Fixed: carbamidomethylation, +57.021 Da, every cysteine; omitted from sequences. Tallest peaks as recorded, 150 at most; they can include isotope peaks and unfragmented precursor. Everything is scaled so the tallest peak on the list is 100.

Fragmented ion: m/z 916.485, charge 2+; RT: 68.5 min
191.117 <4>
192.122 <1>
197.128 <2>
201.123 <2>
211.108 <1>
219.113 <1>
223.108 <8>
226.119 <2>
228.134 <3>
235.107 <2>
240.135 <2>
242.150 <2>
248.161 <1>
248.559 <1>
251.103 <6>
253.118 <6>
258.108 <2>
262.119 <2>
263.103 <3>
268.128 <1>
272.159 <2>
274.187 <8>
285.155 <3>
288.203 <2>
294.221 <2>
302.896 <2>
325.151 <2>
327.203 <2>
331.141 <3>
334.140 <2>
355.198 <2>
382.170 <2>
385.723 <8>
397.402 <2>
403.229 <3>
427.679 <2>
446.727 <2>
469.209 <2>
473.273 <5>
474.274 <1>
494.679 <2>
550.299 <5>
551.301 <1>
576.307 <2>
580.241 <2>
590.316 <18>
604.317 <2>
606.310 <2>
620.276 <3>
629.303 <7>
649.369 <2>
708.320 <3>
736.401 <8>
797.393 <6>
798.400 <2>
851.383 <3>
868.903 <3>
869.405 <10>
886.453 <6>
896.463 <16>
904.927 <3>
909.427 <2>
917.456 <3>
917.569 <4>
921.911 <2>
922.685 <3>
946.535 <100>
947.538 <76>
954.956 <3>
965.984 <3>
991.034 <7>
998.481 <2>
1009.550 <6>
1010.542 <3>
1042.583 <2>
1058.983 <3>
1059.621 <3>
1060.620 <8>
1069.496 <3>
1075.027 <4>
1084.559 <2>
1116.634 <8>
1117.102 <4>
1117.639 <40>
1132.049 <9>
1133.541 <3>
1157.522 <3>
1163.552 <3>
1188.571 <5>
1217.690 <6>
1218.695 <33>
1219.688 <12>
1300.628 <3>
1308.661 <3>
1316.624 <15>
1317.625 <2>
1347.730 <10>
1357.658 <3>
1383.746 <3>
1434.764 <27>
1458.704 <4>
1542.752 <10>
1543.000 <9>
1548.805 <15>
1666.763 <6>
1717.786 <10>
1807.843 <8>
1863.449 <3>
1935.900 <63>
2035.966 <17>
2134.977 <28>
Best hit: GNLNSETGLPLSVFEVR
P(correct): 0.99
Chemical formula: C80H130N22O27
Theoretical neutral mass: 1830.9476 Da
Backbone bonds with an ion: 10 of 16
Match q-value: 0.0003
Protein match: UDP-N-acetylmuramoyl-tripeptide--D-alanyl-D-alanine ligase (murF, A0AAE6IUV5)
Residues: 153-169
Order not shown by the fragments: G1-L3, N4-E6, P10-L11, V16-R17
Interpreted peaks: 274.187 [y2], 403.229 [y3], 550.299 [y4], 649.369 [y5], 736.401 [y6], 946.535 [y8], 1059.621 [y9], 1116.634 [y10], 1217.690 [y11], 285.155 [b3], 1042.583 [y9-NH3], 268.128 [b3-NH3], 382.170 [b4-NH3], 469.209 [b5-NH3], 869.405 [b9-NH3], 272.159 [internal TGL], 551.301 [y4 isotope], 947.538 [y8 isotope]

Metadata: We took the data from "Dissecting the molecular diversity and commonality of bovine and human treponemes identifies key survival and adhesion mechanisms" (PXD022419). Recorded for this sample: organism: Treponema phagedenis; material: cell pellet. Protein digestion was performed with trypsin. The experiment used Q Exactive as its mass spectrometer.